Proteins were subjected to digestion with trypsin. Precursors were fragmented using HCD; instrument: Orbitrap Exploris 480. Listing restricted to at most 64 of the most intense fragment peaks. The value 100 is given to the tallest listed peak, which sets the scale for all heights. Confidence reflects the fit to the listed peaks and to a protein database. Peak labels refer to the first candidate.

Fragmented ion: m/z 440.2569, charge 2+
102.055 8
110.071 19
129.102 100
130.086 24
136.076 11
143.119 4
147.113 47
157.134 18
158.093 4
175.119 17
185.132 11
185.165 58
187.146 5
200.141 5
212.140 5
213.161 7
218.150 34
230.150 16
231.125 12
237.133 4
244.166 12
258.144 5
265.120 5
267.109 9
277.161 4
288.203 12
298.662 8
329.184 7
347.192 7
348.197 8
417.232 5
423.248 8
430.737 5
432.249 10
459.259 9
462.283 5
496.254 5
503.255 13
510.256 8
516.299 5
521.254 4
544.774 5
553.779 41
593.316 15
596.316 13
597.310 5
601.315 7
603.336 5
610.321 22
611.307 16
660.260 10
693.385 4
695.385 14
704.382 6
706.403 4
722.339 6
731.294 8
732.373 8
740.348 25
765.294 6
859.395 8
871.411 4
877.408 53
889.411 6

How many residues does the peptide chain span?
8 residues.

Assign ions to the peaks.
ion	m/z
imm(H)	110.071
y1-H2O	129.102
y1-NH3	130.086
y1	147.113
a2	157.134
b2	185.132
y2	244.166
y5^2	298.662
y6^2	348.197
y4	459.259
y5	596.316
y6	695.385

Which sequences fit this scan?
- AIVHTNPK (confident, 98%)

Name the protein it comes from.
Large ribosomal subunit protein uL3 (rpl3, Q6LX10, Methanococcus maripaludis), residues 140 to 147.

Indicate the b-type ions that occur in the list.
b2.

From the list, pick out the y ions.
y1, y2, y4, y5 and y6.